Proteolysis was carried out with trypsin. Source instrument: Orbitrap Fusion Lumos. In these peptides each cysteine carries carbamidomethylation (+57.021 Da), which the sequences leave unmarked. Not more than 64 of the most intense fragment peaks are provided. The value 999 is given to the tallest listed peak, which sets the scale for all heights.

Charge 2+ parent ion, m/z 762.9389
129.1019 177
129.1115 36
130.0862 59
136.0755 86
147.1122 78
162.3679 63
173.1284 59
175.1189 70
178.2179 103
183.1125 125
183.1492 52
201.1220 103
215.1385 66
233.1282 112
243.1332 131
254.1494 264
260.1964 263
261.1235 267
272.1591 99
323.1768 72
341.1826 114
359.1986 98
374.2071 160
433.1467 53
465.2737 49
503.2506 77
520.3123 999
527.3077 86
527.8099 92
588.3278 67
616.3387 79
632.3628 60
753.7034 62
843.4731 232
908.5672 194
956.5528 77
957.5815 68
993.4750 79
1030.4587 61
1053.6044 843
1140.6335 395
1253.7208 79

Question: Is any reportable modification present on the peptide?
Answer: No.

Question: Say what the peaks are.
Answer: [(173.1284, "a2"), (175.1189, "y1"), (183.1125, "b2-H2O"), (201.1220, "b2"), (254.1494, "b3-H2O"), (272.1591, "b3"), (527.3077, "y9++"), (527.8099, "y9++ iso1"), (843.4731, "y7"), (956.5528, "y8"), (1053.6044, "y9"), (1140.6335, "y10"), (1253.7208, "y11")]

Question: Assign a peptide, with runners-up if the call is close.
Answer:
  LSALSPLGQQLLER (prob. 99%)

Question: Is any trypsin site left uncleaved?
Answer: No, none.

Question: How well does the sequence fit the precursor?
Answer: m/z (calc) = 762.9408; error = -2.6 ppm.

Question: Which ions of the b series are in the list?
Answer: b2 and b3.

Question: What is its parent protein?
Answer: Monocarboxylate transporter 3 (SLC16A8, O95907), residues 157 to 170.